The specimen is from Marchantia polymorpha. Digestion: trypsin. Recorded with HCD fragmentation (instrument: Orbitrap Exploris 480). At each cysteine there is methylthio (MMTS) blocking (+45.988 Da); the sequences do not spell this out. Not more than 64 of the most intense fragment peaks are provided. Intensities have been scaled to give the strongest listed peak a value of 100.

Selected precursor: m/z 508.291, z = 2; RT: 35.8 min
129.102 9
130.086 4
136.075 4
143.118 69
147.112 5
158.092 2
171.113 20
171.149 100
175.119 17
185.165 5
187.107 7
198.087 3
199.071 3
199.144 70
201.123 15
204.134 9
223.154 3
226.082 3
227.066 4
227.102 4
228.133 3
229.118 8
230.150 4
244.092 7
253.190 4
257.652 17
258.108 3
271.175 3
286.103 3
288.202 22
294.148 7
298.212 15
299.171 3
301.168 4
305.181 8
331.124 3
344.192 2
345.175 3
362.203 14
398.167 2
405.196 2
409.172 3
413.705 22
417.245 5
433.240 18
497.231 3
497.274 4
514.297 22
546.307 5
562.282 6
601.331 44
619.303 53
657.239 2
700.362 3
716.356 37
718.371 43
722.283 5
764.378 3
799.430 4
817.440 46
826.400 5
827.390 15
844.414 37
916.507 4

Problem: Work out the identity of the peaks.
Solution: 171.149 is a_2, 199.144 is b_2, 619.303 is y_7, 817.440 is y_9, 718.371 is y_8, 433.240 is y_5, 298.212 is b_3, 362.203 is y_4, 204.134 is y_2, 129.102 is y_1-H2O, 305.181 is y_3, 187.107 is y_2-NH3, 562.282 is y_6, 147.112 is y_1, 916.507 is y_10, 799.430 is y_9-H2O, 130.086 is y_1-NH3, 700.362 is y_8-H2O, 258.108 is int. GEA, 345.175 is y_4-NH3, 344.192 is y_4-H2O

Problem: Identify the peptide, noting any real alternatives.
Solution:
1. VVVVGEAGTGK, probability 99%
Probable second peptide in the scan: AVQDSPELR, charge 2, m/z 507.76; its peaks: 171.113 is b_2, 175.119 is y_1, 288.202 is y_2, 299.171 is b_3, 417.245 is y_3, 514.297 is y_4, 601.331 is y_5, 716.356 is y_6, 844.414 is y_7